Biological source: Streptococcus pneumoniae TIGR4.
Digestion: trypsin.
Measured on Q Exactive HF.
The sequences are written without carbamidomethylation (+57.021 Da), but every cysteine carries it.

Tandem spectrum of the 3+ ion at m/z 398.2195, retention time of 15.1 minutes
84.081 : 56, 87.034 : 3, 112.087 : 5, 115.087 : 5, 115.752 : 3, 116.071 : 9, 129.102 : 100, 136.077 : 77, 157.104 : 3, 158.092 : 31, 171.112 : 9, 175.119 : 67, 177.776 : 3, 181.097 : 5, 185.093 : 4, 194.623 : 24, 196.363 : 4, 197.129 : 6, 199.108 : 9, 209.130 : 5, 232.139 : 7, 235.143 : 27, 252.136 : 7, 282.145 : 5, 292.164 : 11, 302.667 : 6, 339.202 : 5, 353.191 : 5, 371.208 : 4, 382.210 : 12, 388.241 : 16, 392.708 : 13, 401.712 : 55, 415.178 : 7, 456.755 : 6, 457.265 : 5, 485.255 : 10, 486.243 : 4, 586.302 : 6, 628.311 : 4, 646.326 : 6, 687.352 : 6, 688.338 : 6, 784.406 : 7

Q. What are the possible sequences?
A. {"VYKPTTN[Deamidated]GRR": 0.99}

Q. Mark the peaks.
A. 175.119 is y1, 388.241 is y3, 194.623 is y3^2, 252.136 is y4^2, 302.667 is y5^2, 353.191 is y6^2, 401.712 is y7^2, 158.092 is y1-17, 371.208 is y3-17, 485.255 is y4-18, 486.243 is y4-17, 586.302 is y5-18, 687.352 is y6-18, 688.338 is y6-17, 784.406 is y7-18, 392.708 is y7-18^2, 456.755 is y8-18^2, 235.143 is a2, 171.112 is PT-28 internal, 181.097 is PT-18 internal, 199.108 is PT internal, 292.164 is YK internal, 84.081 is imm K-17, 112.087 is imm R-17, 136.077 is imm Y

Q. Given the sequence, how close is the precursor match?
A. Calc. m/z 398.2193, error +0.5 ppm.